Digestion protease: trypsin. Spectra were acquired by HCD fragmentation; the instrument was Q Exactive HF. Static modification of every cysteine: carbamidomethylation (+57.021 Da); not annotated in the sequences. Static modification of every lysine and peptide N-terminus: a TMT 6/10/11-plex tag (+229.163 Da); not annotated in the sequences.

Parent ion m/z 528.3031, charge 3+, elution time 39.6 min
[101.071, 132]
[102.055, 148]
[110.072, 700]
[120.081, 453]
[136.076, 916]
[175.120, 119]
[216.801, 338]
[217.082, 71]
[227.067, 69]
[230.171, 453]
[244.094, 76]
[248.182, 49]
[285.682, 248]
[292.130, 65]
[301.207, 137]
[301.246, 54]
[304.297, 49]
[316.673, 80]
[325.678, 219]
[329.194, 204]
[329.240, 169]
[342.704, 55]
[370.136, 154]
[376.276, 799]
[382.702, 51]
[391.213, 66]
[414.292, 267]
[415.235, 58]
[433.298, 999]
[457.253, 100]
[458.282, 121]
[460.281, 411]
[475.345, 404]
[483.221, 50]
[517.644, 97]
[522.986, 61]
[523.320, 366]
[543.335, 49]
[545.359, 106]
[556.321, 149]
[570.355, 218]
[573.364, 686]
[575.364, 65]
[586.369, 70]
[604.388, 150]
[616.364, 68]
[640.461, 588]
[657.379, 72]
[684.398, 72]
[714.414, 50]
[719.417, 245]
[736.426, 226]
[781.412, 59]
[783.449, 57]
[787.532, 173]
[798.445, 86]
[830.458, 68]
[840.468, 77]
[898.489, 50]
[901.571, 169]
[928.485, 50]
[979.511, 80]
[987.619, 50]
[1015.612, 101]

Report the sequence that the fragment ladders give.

The precursor sits at m/z 528.3031 with charge 3+, so the neutral mass is 1581.887 Da.

From the C-terminus, the y series, with water plus one proton (19.018) as its origin:
y1 376.276: +357.258 = K(+229.16)
y2 475.345: +99.069 = V
y3 604.388: +129.043 = E
y4 719.417: +115.029 = D
Gap from the last y ion to MH+: 863.48 = an unread stretch

b series read N-terminus first; origin at a proton (1.007):
b1 329.240: +328.233 = V with the terminal +229.16
b2 460.281: +131.041 = M
b3 573.364: +113.083 = L/I
b4 736.426: +163.062 = Y
b6 979.511: +243.085 = a gap that may be D + Q, or E + N, or G + W (this step gives no order)
Delta (MH+ - H2O - last b): 585.37 = an unread stretch

Joining the ladders at b 736.426 and y 719.417: 128.06 = Q

The matched peptide is VMIYQDEVK, calculated mass 1581.884 Da. The steps do not tell L from I, so the letters chosen there are not shown by the ladders.

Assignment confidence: 99%
Explained peaks:
101.071  imm Q
102.055  imm E
136.076  imm Y
230.171  cleaved tag
301.246  a1
329.240  b1
376.276  y1
415.235  y5-H2O 2+
460.281  b2
475.345  y2
573.364  b3
604.388  y3
719.417  y4
736.426  b4
979.511  b6